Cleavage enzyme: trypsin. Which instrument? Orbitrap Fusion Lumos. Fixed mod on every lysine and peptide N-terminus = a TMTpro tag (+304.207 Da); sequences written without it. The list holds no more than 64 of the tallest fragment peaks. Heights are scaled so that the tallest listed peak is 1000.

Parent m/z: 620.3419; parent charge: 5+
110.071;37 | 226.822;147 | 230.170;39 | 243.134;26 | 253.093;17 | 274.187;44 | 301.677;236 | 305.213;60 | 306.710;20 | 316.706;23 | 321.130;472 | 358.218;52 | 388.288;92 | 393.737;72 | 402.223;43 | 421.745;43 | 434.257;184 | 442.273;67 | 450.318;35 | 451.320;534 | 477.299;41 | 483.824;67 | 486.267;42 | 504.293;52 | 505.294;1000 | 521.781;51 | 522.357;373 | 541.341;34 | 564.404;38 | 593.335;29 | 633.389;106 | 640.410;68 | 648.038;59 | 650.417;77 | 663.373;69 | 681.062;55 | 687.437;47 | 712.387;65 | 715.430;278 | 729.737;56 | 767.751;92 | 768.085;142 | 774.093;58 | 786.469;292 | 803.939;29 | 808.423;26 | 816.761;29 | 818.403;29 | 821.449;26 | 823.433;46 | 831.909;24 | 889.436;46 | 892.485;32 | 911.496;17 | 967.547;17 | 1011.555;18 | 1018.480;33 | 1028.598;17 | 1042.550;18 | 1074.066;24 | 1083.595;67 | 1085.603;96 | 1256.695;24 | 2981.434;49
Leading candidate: EAPLAIELDHDKVM(ox)NM(ox)QAK, probability 0.99
Precursor error: -1.2 ppm
Cleavages seen: 11 of 18
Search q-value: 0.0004
Order not shown by the fragments: P3-L4, I6-E7, L8-D9, H10-M14
Interpreted peaks: 110.07: immonium H | 243.13: int IE | 253.09: int DH | 305.21: cleaved tag | 434.26: b1 | 451.32: y1 | 477.30: a2 | 505.29: b2 | 522.36: y2 | 633.39: y3-NH3 | 650.42: y3 | 687.44: a4 | 715.43: b4 | 729.74: b14+++ | 767.75: b15+++ | 768.09: b15+++ 13C | 786.47: b5 | 816.76: b16+++ | 911.50: y5 | 1028.60: b7 | 1256.70: b9